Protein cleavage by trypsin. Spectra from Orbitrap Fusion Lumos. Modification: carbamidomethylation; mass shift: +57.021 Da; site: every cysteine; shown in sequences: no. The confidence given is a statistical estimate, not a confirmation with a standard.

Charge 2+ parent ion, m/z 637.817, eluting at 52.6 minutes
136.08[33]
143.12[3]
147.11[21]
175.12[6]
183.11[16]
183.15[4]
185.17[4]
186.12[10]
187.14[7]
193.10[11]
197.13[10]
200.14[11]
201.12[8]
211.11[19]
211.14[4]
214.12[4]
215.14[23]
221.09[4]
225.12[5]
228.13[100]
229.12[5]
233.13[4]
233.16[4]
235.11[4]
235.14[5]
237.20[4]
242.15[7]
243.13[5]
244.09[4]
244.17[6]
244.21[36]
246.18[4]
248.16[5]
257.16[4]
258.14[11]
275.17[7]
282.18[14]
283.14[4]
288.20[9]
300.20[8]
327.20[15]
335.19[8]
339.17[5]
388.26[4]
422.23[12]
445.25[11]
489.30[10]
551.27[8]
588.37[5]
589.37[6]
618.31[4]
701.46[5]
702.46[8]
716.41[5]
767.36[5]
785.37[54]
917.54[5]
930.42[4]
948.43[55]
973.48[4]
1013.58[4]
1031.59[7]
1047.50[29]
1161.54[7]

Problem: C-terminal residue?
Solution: Lysine (K)

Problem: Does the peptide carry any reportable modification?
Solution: No, there is none to report.

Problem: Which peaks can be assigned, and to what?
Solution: y(1) +K (147.11) | y(2) +T (248.16) | y(3) +S (335.19) | y(4) +S (422.23) | y(5) +E (551.27) | y(7) +FS (785.37) | y(8) +Y (948.43) | y(9) +V (1047.50) | y(10) +N (1161.54) | b(2) +LN (228.13) | b(3) +V (327.20) | y(7)-18 (767.36) | y(8)-18 (930.42) | b(2)-17 (211.11) | a(2) (200.14) | internal NV-28 (186.12) | internal NV (214.12) | internal FS (235.11) | immonium Y (136.08)

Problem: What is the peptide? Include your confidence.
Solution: LNVYFSESSTK (confidence 99%)
Probable second peptide in the scan: ELNSQLVTLQK (2+), giving b(2) (243.13) | y(2) (275.17) | y(3) (388.26) | y(4) (489.30) | y(5) (588.37) | y(6) (701.46)